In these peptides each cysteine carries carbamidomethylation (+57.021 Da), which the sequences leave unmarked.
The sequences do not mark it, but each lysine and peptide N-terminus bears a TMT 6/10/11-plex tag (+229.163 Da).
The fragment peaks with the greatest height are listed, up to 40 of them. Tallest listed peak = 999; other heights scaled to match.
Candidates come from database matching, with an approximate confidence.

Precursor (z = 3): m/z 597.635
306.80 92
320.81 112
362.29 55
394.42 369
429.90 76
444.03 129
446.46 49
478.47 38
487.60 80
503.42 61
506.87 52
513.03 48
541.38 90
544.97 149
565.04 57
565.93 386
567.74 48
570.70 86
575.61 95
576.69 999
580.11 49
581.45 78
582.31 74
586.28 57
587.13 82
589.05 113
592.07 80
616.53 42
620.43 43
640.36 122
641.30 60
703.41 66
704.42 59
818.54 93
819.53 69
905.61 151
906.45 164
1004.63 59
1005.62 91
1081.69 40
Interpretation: ICHM[Oxidation]VSDGSWVVR (confident)
Formula: C74[13C]4H124N21[15N]O22S2; Calculated monoisotopic mass: 1789.8807 Da; Backbone bonds with an ion: 6 of 12; Protein: Integrator complex subunit 4 (INTS4, Q96HW7); Residues: 287-299
Fragment ions: y10²⁺ at 576.69; b4²⁺ at 394.42; y8 at 905.61; b7²⁺ at 544.97; b5²⁺ at 444.03; b3 at 640.36; b3²⁺ at 320.81; y7 at 818.54; y4-H2O at 541.38; b6²⁺ at 487.60; y6 at 703.41; b2 at 503.42; b3+i at 641.30; y9 at 1004.63

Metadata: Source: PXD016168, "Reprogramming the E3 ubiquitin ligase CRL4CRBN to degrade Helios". The sample originates from Homo sapiens. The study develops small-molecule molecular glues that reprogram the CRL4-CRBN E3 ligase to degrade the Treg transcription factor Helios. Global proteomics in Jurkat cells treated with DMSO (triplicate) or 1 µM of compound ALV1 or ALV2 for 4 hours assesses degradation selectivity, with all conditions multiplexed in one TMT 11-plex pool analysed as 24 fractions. Conditions of this sample: run type: fraction series; strain: Jurkat; material: cells; health: T-cell acute lymphoblastic leukemia cell line; time: 4 hours; tmt channels: vehicle (DMSO) x3, ALV1 1 µM, ALV2 1 µM; fraction: 16. The digesting enzyme was trypsin. MS/MS on Orbitrap Fusion Lumos, fragmentation by CID. Expect fragment mass errors of up to 0.5 m/z.